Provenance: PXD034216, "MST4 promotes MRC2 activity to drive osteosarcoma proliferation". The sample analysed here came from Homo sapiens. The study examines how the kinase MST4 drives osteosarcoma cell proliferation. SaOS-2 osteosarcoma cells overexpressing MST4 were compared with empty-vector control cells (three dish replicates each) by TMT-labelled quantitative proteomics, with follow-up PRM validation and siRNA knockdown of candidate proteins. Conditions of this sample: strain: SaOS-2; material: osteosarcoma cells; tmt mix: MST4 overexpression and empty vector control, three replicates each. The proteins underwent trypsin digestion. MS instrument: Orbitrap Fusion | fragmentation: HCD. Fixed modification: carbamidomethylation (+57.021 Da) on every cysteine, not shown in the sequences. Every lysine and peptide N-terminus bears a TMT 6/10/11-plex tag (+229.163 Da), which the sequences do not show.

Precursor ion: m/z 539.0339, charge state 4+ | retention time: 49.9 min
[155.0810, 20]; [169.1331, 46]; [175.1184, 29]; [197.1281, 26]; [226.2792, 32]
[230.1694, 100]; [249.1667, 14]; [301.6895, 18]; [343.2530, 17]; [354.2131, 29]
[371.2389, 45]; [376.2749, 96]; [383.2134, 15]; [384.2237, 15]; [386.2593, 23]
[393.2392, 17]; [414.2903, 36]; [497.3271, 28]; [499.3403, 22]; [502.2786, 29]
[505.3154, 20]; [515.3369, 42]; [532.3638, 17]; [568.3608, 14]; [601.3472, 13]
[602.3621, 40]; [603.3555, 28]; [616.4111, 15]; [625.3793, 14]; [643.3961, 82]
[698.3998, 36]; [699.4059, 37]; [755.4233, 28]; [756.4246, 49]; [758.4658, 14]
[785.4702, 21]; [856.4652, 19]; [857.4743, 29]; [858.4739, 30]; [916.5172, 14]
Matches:
#1 GVLSQAMVMCASSPEK (0.90)
Modified residues: only the fixed ones
Error: -1.4 ppm
Explained intensity: 30%
Order not shown by the fragments: G1-V2, S4-A6, V8-S13
Assignments:
ion	m/z
tag ion	230.1694
y3^2	301.6895
y1	376.2749
b2	386.2593
b3	499.3403
y2	505.3154
b4-18	568.3608
y3	602.3621
b6	785.4702
b7	916.5172